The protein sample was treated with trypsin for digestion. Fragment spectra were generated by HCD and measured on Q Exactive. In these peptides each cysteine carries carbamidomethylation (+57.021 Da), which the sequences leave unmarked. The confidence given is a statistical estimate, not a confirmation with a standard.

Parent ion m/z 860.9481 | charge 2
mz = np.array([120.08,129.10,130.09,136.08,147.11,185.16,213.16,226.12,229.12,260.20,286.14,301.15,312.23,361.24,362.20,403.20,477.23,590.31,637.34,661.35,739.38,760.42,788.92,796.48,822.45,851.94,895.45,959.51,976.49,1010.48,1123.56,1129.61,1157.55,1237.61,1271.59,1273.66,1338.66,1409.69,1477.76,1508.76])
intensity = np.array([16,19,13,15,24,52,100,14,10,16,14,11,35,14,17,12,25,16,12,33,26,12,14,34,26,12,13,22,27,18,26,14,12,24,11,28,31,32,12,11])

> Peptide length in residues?
Its length is 17 residues.

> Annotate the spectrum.
147.11 is y1+ +K, 260.20 is y2+ +L, 361.24 is y3+ +T, 822.45 is y7+, 959.51 is y8+ +H, 1129.61 is y10+ +GL, 1273.66 is y12+ +GS, 637.34 is y12++, 1477.76 is y14+ +GF, 739.38 is y14++, 788.92 is y15++ +V, 301.15 is b4+, 129.10 is y1-H2O+, 130.09 is y1-NH3+, 226.12 is b3-H2O+, 851.94 is parent-H2O++, 120.08 is imm F

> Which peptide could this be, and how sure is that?
1. GSVGFGSGLHGWAFTLK: 99%

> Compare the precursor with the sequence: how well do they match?
Error +4.9 ppm vs. calculated m/z 860.9439.